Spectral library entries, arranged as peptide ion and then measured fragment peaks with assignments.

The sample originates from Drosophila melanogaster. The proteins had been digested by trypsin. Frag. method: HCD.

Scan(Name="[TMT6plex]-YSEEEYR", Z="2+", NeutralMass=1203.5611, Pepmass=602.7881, ms2=[(110.0715, 28), (112.0871, 17, "R-NH3 immonium"), (115.0504, 8), (115.0867, 12), (116.0708, 20), (120.0659, 7), (120.0810, 25), (136.0759, 78, "Y immonium"), (145.0974, 8), (147.1129, 22), (154.0500, 11), (155.0817, 9), (157.0611, 17), (158.0926, 39, "y1-NH3"), (171.0767, 15), (173.0925, 8), (173.1498, 8), (175.1192, 100, "y1"), (181.0612, 9), (183.1133, 8), (185.0557, 11), (186.1531, 9), (187.1080, 8), (188.1600, 10), (189.0872, 32), (199.0716, 11), (201.0875, 7), (201.1237, 14), (203.0665, 13), (206.0925, 10), (216.0985, 7), (217.0821, 26), (227.0668, 9), (229.1187, 7), (230.1704, 87, "cleaved tag"), (231.0612, 9), (231.0977, 9), (240.1344, 10), (241.0822, 9), (244.1659, 21), (245.0772, 14), (249.0524, 10), (321.1562, 14, "y2-NH3"), (338.1827, 52, "y2"), (365.2385, 9, "a1"), (376.2762, 37), (393.2344, 13, "b1"), (430.1724, 18), (480.2654, 9, "b2"), (488.2864, 9), (501.2868, 21), (596.2691, 10, "y4"), (609.3083, 23, "b3"), (614.3710, 11), (632.2857, 11), (710.3571, 13, "a4"), (738.3520, 36, "b4"), (812.3416, 13, "y6"), (839.4008, 17, "a5"), (867.3953, 23, "b5"), (1046.4388, 11), (1047.4430, 12), (1049.4581, 12), (1050.4506, 21)])
Match probability: 99%

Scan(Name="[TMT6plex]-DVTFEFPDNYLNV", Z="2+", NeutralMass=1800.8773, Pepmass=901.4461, ms2=[(119.0494, 3), (120.0810, 59, "F immonium"), (136.0760, 51, "Y immonium"), (146.0639, 3), (152.0710, 5), (169.0975, 3), (173.0924, 6), (174.0586, 5), (175.1193, 4), (185.0923, 5, "int PD-CO"), (186.1239, 4), (198.0764, 12), (213.0874, 27, "int PD"), (215.1030, 13, "y2-NH3"), (228.1348, 6, "int LN"), (230.1703, 10, "cleaved tag"), (232.1297, 10, "y2"), (235.1080, 7), (249.1241, 3, "int TF"), (249.1602, 4, "int YL-CO"), (250.1191, 7, "int NY-CO"), (277.1190, 3, "int FE"), (277.1547, 3, "int YL"), (278.1143, 4, "int NY"), (282.1089, 8), (282.1815, 3), (289.0856, 3), (299.1356, 12), (327.1306, 41, "int PDN"), (328.1142, 3), (337.6903, 3), (345.1977, 21, "b1"), (360.1561, 4, "int FPD"), (416.2717, 9, "a2"), (427.1623, 3), (444.2665, 20, "b2"), (445.1728, 7), (462.1992, 9), (490.1940, 11, "int PDNY"), (501.2884, 4), (517.3199, 3, "a3"), (527.3043, 5, "b3-H2O"), (545.3148, 32, "b3"), (558.2565, 7), (648.3562, 3), (664.3887, 9, "a4"), (674.3734, 8, "b4-H2O"), (692.3832, 34, "b4"), (729.8466, 4), (793.4315, 20, "a5"), (821.4263, 100, "b5"), (874.4785, 10), (922.4882, 3), (923.4910, 4), (940.4993, 14, "a6"), (941.5036, 16, "a6 M+1"), (950.4851, 4, "b6-H2O"), (951.4876, 4), (968.4949, 41, "b6"), (969.4984, 46, "b6 M+1"), (1180.5751, 6, "b8"), (1181.5773, 10), (1294.6162, 4, "b9"), (1295.6204, 8)])
Match probability: 99%

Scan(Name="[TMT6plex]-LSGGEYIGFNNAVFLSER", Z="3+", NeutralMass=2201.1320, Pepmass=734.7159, ms2=[(110.0715, 46), (120.0810, 93, "F immonium"), (136.0760, 96, "Y immonium"), (147.1133, 6), (158.0926, 9, "y1-NH3"), (159.0919, 7), (174.0553, 6), (175.1193, 31, "y1"), (177.1026, 13), (184.0722, 4), (197.1290, 4), (201.1237, 7, "int LS"), (212.0671, 5), (213.0872, 6), (217.0824, 6, "int SE"), (226.1193, 6), (229.0934, 8, "int NN"), (230.1704, 32, "cleaved tag"), (262.1189, 5, "int FN"), (300.1304, 5, "int NNA"), (315.2592, 6, "a1"), (343.2552, 13, "b1"), (344.2132, 9), (374.1677, 8, "y3-NH3"), (376.2766, 15), (391.1948, 11, "y3"), (415.2882, 6), (430.2876, 5, "b2"), (432.2295, 5), (443.2824, 14), (473.3296, 19), (487.3097, 6, "b3"), (490.3017, 6), (504.2788, 11, "y4"), (514.3203, 14), (531.2867, 5), (531.7869, 5), (532.2894, 6), (544.3311, 15, "b4"), (564.2948, 4), (599.3373, 7), (614.3832, 6), (621.3450, 4), (645.3782, 28, "a5"), (651.3474, 33, "y5"), (673.3730, 100, "b5"), (698.4059, 10), (726.4005, 18), (738.4402, 4), (750.4158, 28, "y6"), (808.4405, 22, "a6"), (821.4609, 14, "y7"), (821.9180, 5), (836.4371, 77, "b6"), (921.5268, 7, "a7"), (935.4950, 10, "y8"), (949.5216, 14, "b7"), (954.5146, 8), (988.5212, 4), (1006.5433, 25, "b8"), (1049.5389, 12, "y9"), (1196.6071, 4, "y10"), (1236.5999, 5, "y11-NH3"), (1253.6289, 19, "y11")])
Match probability: 99%

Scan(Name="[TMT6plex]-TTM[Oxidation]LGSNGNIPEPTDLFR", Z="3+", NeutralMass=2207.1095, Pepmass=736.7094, ms2=[(110.0716, 15), (112.0873, 5, "R-NH3 immonium"), (120.0810, 16, "F immonium"), (136.0761, 9), (147.1132, 8), (158.0929, 8, "y1-NH3"), (159.0920, 21), (167.0819, 5), (172.0722, 6, "int NG"), (175.1193, 32, "y1"), (183.1134, 4), (199.1081, 25, "int PT"), (201.1238, 5), (227.1030, 16, "int PE"), (228.1346, 5, "int NI"), (230.1705, 28, "cleaved tag"), (260.1973, 5), (281.1495, 7), (286.1154, 5, "int NGN"), (299.6742, 7), (301.2074, 8), (305.1616, 6, "y2-NH3"), (314.1352, 15, "int PTD"), (331.2184, 7, "b1"), (374.7040, 6, "y6^2"), (376.2769, 6), (399.2249, 5), (427.2194, 8, "int PTDL"), (432.2674, 9, "b2"), (435.2722, 33, "y3"), (460.2618, 9), (472.2576, 10), (487.3097, 4), (504.2577, 11), (515.3027, 11, "b3-CH4SO"), (521.2488, 6), (550.2988, 6, "y4"), (579.3032, 38, "b3"), (585.8209, 5), (598.8474, 10), (599.3742, 6), (626.3375, 4), (628.3907, 11, "b4-CH4SO"), (651.3469, 7, "y5"), (664.3939, 7, "a4"), (685.4102, 14, "b5-CH4SO"), (692.3865, 21, "b4"), (716.4163, 7), (731.3713, 9, "y6-NH3"), (739.4220, 8), (748.4002, 59, "y6"), (772.4429, 6, "b6-CH4SO"), (815.4824, 5), (826.5012, 9), (836.4395, 7, "b6"), (877.4429, 11, "y7"), (943.5067, 5, "b8-CH4SO"), (974.4962, 100, "y8"), (1007.5053, 7, "b8"), (1057.5503, 21, "b9-CH4SO"), (1059.5651, 6), (1121.5490, 18, "b9"), (1172.6448, 6), (1314.7233, 18)])
Match probability: 99%